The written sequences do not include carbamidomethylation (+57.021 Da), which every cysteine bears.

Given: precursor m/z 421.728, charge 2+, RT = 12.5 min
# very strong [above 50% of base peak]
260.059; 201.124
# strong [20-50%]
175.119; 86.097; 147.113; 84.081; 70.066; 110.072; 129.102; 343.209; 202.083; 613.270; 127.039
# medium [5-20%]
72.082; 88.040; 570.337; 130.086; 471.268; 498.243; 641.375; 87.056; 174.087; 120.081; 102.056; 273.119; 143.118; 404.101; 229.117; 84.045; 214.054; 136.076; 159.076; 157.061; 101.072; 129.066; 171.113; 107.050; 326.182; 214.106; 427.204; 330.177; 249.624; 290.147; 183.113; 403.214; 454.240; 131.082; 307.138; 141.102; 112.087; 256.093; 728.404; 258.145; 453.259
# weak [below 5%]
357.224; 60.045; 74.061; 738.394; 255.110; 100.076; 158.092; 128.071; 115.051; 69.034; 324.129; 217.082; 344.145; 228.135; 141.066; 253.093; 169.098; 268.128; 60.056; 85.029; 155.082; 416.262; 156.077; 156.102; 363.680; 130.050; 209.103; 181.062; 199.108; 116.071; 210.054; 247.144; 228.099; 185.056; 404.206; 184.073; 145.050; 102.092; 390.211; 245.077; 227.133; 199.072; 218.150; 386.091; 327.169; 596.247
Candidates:
- NSAVQPAR | 99%
Matched intensity: 29%; Bonds covered: 6 of 7; From protein: Polypeptide N-acetylgalactosaminyltransferase 5 (gly-5, Q95ZJ1); Position in protein: 494-501; Neutral mass: 841.441 Da
Labelled peaks: 175.119 = y1 | 70.066 = imm. P | 343.209 = y3 | 202.083 = b2 | 72.082 = imm. V | 570.337 = y5 | 471.268 = y4 | 641.375 = y6 | 87.056 = a1 | 174.087 = a2 | 273.119 = b3 | 84.045 = imm. Q-NH3 | 101.072 = imm. Q | 326.182 = y3-NH3 | 454.240 = y4-NH3 | 112.087 = imm. R-NH3 | 256.093 = b3-NH3 | 728.404 = y7 | 258.145 = internal SAV | 453.259 = y4-H2O | 60.045 = imm. S | 255.110 = b3-H2O | 158.092 = y1-NH3 | 185.056 = b2-NH3 | 184.073 = b2-H2O

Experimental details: Species listed for the study: Caenorhabditis elegans and Homo sapiens. Digested with trypsin. The spectra come from Q Exactive HF, and fragmentation was by HCD.